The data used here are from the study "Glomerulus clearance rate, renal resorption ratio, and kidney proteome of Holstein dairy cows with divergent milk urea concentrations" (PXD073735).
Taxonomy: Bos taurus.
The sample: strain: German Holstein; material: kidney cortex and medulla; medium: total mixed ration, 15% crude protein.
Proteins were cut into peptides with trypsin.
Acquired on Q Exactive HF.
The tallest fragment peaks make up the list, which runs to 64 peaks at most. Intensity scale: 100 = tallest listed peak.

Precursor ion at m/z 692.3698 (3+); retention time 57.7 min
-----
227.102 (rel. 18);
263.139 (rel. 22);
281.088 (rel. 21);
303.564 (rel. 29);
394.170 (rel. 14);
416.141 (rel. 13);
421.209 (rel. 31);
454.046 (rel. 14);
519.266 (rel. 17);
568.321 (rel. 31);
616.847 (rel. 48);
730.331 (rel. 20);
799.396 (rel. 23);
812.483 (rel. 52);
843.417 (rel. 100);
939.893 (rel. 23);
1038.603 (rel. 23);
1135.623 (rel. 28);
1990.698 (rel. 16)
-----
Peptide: EVERDTIPPPEPALSPLSK, highly likely, 90%
PTMs: none | Calculated monoisotopic mass: 2074.0946 Da | Mass error: -3.4 ppm | Intensity explained: 64% | Cleavages seen: 5 of 18 | Protein's organism: Bos taurus | Order not shown by the fragments: E1-T6, P10-E11, P12-K19
Matched peaks:
227.102: int(PE)
421.209: int(PPPE)
519.266: b9(2+)
568.321: y11(2+)
616.847: y12(2+)
730.331: b6
812.483: y8
843.417: b7
1135.623: y11